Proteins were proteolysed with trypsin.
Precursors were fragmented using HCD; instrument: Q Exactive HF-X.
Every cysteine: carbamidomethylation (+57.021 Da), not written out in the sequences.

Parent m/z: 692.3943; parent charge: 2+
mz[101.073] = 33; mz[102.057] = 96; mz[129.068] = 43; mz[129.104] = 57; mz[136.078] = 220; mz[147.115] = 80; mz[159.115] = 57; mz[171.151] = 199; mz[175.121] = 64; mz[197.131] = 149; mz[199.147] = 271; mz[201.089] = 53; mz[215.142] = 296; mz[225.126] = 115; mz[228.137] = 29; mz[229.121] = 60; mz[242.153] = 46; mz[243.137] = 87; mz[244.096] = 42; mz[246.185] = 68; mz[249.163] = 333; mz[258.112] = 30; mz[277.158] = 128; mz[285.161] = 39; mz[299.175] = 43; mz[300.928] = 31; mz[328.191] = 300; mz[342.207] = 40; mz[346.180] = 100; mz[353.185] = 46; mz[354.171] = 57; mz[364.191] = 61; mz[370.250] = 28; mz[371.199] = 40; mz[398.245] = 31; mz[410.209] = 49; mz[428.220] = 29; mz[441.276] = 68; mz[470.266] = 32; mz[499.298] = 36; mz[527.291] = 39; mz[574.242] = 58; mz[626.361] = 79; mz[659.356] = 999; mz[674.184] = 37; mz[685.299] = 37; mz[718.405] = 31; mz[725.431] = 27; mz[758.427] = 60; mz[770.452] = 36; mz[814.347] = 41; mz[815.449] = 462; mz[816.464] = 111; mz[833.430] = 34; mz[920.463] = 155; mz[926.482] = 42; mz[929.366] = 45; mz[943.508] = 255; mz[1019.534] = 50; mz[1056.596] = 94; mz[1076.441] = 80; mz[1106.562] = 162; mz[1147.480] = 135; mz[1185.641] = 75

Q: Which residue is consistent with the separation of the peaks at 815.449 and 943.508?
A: The residue matching the gap of 128.059 is glutamine (Q), residue mass 128.059.

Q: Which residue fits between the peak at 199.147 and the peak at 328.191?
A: gap=129.044; residue=glutamate (E); residue mass=129.043

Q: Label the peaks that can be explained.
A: 101.073 (Q immonium) | 102.057 (E immonium) | 129.068 (internal-GA) | 171.151 (a2) | 175.121 (y1) | 197.131 (internal-VP) | 199.147 (b2) | 215.142 (internal-EL-CO) | 225.126 (internal-EL-H2O) | 229.121 (internal-VE) | 242.153 (internal-LQ) | 243.137 (internal-EL) | 285.161 (internal-QGV) | 299.175 (internal-LQG) | 328.191 (b3) | 342.207 (internal-VEL) | 371.199 (y8-NH3 2+) | 398.245 (internal-LQGV) | 428.220 (internal-ELQG) | 441.276 (b4) | 470.266 (internal-VELQ) | 626.361 (b6) | 659.356 (y7) | 725.431 (b7) | 758.427 (y8) | 815.449 (y9) | 926.482 (y10-NH3) | 943.508 (y10) | 1056.596 (y11) | 1185.641 (y12)

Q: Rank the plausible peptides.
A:
1) VVELQGVPGASATR, probability 99%
Likely co-fragmented peptide: LYSVSDCQAIVK (2+, m/z 691.86): 147.115 (y1) | 246.185 (y2) | 277.158 (b2) | 364.191 (b3) | 718.405 (y6) | 833.430 (y7) | 920.463 (y8) | 1019.534 (y9) | 1106.562 (y10)